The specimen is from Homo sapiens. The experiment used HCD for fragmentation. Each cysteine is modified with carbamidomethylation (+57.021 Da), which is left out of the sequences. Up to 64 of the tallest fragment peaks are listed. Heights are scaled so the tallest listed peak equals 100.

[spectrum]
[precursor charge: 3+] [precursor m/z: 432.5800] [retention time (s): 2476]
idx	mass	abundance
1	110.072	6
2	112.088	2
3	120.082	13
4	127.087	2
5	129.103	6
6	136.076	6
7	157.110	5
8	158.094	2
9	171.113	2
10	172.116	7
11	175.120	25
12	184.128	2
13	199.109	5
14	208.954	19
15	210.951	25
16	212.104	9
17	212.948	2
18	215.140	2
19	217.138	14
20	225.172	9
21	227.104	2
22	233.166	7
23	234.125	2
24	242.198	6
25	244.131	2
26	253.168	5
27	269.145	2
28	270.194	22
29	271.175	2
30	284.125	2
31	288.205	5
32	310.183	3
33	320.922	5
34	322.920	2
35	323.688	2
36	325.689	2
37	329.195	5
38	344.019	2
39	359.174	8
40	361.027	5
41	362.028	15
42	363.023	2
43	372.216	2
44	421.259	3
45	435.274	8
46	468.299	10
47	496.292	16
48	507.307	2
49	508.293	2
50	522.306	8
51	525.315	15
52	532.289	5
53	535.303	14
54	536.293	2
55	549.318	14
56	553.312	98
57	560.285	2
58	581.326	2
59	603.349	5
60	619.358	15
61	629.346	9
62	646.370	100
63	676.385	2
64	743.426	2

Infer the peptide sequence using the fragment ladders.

From precursor m/z 432.5800 and charge 3+, the neutral mass comes to 1294.718 Da.

From the C-terminus, the y series, with water plus one proton (19.018) as its origin:
y1 175.120: +156.102 = R
y2 288.205: +113.085 = L/I
y3 435.274: +147.069 = F
y4 549.318: +114.044 = N
y5 646.370: +97.052 = P
y6 743.426: +97.056 = P
Gap between the last y ion and the whole peptide (MH+): 552.30 = a gap of unknown composition

b series, reading in from the N-terminus, initial value a proton (1.007):
b2 270.194: +269.187 = maybe L/I + R; order not shown
b4 496.292: +226.098 = maybe E + P; order not shown
b5 553.312: +57.020 = G

What the steps support is (269.187 Da)(226.098 Da)GPPNFLR; they leave the rest open. Read L as L or I.

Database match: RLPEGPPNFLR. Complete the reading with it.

The gap of 269.187 is RL, calculated 269.185.
The gap of 226.098 is PE, calculated 226.095.
Total: 1294.715 Da calculated, 1294.718 Da from the precursor.

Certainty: 99%
Peaks accounted for: 175.12 is y1+, 288.21 is y2+, 435.27 is y3+, 549.32 is y4+, 646.37 is y5+, 323.69 is y5++, 743.43 is y6+, 372.22 is y6++, 270.19 is b2+, 184.13 is b3++, 496.29 is b4+, 553.31 is b5+, 325.69 is b6++, 157.11 is y1-H2O+, 158.09 is y1-NH3+, 271.18 is y2-NH3+, 532.29 is y4-NH3+, 629.35 is y5-NH3+, 253.17 is b2-NH3+, 127.09 is b2-NH3++, 535.30 is b5-H2O+, 242.20 is a2+, 468.30 is a4+, 525.32 is a5+, 199.11 is int. PE-CO, 212.10 is int. PN, 227.10 is int. PE, 284.13 is int. PEG, 359.17 is int. PNF, 112.09 is immonium R-NH3, 120.08 is immonium F